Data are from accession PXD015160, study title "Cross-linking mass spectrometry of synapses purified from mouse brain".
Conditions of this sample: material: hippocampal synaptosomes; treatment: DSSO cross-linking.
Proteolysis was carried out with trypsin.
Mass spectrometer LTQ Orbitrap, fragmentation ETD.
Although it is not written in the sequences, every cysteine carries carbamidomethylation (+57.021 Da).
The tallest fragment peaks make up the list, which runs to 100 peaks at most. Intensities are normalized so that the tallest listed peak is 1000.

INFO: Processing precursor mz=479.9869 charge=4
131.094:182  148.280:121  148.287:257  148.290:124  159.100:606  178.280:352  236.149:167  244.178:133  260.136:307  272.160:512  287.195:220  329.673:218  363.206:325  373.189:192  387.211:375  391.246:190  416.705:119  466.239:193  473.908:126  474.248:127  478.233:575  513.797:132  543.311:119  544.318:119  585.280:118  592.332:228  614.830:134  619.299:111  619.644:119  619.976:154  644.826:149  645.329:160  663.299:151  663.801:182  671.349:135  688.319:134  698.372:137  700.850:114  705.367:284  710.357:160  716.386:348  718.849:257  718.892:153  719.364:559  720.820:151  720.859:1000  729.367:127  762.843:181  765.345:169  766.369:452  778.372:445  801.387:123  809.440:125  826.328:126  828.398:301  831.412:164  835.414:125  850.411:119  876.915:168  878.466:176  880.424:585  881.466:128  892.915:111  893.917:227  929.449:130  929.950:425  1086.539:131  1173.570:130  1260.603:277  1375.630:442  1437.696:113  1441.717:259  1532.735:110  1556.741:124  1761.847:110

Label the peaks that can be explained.
z1 at 159.100, z4 2+ at 272.160, z5 2+ at 329.673, c3 at 363.206, z6 2+ at 373.189, z3 at 387.211, z7 2+ at 416.705, z8 2+ at 466.239, c4 at 478.233, z4 at 543.311, z4+H at 544.318, c12 2+ at 688.319, z12 2+ at 720.859, c13 2+ at 766.369, z13 2+ at 778.372, c7 at 850.411, c15 2+ at 880.424, c9 at 1086.539, c10 at 1173.570, c11 at 1260.603, c12 at 1375.630, z12+H at 1441.717, z13+H at 1556.741

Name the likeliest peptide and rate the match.
TMLDFPQHVSSDREVR
ID confidence: confident
Other contenders: none close